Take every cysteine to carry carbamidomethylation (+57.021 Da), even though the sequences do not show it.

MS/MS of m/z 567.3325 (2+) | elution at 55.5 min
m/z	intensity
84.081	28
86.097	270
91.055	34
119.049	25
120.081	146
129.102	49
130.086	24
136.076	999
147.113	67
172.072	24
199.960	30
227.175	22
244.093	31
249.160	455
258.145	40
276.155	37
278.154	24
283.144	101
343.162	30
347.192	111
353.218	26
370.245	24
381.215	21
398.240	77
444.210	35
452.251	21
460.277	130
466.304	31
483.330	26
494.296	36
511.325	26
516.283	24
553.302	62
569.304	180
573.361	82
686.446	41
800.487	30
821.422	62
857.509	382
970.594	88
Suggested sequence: YLGNLLLAEK
Estimated confidence: very high
Alternatives: none in contention
Precursor mass error: +1.1 ppm
Intensity explained: 75%
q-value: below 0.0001
Source protein: Tyrosine phenol-lyase (tpl, A0A0B7GY79)
Position in protein: 330-339
Precursor neutral mass: 1132.650 Da
Fragment assignments:
84.081: immonium K-NH3
86.097: immonium L/I
129.102: y(1)-H2O
130.086: y(1)-NH3
136.076: immonium Y
147.113: y(1)
172.072: internal GN
227.175: internal LL
249.160: a(2)
258.145: y(2)-H2O
276.155: y(2)
347.192: y(3)
398.240: internal LGNL
460.277: y(4)
573.361: y(5)
686.446: y(6)
800.487: y(7)
857.509: y(8)
970.594: y(9)

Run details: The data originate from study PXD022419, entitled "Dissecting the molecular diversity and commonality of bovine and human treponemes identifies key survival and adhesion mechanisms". Experimental condition: organism: Treponema phagedenis; material: cell pellet. The proteins were cleaved with trypsin. The instrument used was Q Exactive.